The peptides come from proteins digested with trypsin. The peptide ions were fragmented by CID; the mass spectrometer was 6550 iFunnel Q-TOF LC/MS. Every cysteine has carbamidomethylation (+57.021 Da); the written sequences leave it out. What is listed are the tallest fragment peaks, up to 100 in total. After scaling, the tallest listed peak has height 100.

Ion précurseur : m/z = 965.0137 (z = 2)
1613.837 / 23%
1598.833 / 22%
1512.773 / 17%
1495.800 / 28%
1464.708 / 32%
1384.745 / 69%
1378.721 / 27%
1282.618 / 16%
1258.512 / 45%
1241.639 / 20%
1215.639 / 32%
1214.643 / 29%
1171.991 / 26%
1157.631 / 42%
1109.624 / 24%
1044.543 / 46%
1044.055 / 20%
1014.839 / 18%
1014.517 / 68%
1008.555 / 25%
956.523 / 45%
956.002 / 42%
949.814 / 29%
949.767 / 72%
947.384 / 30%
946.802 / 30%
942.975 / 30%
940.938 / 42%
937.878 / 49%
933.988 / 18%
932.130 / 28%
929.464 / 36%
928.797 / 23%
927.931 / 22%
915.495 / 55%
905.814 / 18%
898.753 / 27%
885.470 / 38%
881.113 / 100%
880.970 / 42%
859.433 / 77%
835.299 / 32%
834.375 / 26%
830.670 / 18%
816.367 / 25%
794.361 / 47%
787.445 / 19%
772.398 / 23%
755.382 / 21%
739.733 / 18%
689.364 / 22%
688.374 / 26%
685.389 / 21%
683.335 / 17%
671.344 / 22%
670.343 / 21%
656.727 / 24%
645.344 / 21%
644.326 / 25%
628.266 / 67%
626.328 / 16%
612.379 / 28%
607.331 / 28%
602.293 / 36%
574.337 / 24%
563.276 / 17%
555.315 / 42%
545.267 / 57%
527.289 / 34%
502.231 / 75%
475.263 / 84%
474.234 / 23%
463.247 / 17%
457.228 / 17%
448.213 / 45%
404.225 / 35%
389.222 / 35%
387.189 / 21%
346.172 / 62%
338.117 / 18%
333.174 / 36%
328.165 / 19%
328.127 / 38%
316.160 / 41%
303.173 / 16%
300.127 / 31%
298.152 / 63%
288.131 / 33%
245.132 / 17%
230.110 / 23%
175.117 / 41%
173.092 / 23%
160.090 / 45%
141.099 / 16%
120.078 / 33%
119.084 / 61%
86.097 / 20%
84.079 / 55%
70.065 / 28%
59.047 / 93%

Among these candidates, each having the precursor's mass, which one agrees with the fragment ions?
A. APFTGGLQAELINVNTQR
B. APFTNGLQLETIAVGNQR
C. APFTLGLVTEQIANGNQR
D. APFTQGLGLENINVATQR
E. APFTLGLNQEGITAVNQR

APFTQGLGLENINVATQR, labeled D. The number of matched b and y ions is 9 for A, 6 for B, 8 for C, 20 for D and 7 for E.

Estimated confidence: confident, 99%
Fragment assignments:
m/z 475.26: y4
m/z 1384.75: y13
m/z 1014.52: b10
m/z 298.15: b3-H2O
m/z 346.17: internal PFT
m/z 545.27: b5
m/z 915.50: y8
m/z 1044.54: y9
m/z 880.97: y16²⁺
m/z 1157.63: y10
m/z 956.00: p-H2O²⁺
m/z 175.12: y1
m/z 316.16: b3
m/z 885.47: b9
m/z 602.29: b6
m/z 404.23: y3
m/z 120.08: imm. F
m/z 1215.64: y11 13C
m/z 1214.64: y11
m/z 70.07: imm. P
m/z 1495.80: y14-NH3
m/z 688.37: y6
m/z 574.34: y5
m/z 772.40: b8
m/z 474.23: internal PFTQ
m/z 1613.84: y15
m/z 671.34: y6-NH3
m/z 755.38: b8-NH3
m/z 387.19: y3-NH3
m/z 86.10: imm. L/I
m/z 1241.64: b12
m/z 328.17: internal PFT-H2O
m/z 303.17: y2
m/z 141.10: a2